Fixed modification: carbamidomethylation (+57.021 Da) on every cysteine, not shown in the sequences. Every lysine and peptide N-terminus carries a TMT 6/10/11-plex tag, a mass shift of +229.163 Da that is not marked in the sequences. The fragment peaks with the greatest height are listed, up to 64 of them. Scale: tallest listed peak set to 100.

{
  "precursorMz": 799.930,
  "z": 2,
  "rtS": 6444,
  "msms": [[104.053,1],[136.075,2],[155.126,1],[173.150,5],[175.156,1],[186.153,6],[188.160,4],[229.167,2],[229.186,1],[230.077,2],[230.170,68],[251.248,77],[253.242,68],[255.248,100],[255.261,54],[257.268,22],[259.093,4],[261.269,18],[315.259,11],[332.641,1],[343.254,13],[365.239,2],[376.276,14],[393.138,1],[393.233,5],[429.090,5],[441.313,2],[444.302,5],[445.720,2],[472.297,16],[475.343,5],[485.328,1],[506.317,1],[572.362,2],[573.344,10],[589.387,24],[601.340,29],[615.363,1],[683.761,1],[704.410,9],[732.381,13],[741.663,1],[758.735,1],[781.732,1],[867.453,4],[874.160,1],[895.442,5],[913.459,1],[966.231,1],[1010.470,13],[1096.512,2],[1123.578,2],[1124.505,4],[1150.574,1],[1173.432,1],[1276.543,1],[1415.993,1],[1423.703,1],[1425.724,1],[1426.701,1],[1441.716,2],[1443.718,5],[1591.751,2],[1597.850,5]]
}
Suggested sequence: LEEMYN[Deamidated]NVK
Assignment confidence: 99%
Modifications: deamidation on N6 | Explained intensity: 38% | Cleavages seen: 8 of 8 | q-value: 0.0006 | Observed mass: 1597.845 Da | Order not fixed by the main ion series: none
Peak annotations:
tag ion: 230.170
b3+: 601.340
y3+: 589.387
b2+: 472.297
y1+: 376.276
b6+: 1010.470
b4+: 732.381
b1+: 343.254
a1+: 315.259
a3+: 573.344
y4+: 704.410
y2+: 475.343
b5+: 895.442
a2+: 444.302
a5+: 867.453
b7+: 1124.505
a7+: 1096.512
y3-NH3+: 572.362
imm. Y: 136.075
YN[Deamidated]N internal: 393.138
imm. M: 104.053

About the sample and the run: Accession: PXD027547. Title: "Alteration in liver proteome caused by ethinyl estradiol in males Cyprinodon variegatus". The sample is from Cyprinodon variegatus. Recorded for this sample: run type: fraction series; material: liver; sex: male; TMT mix: 5 ethinyl estradiol 100 ng/L pools and 5 solvent control (DMSO) pools; time: 7 days exposure. Protease used: trypsin. MS instrument: LTQ Orbitrap Elite.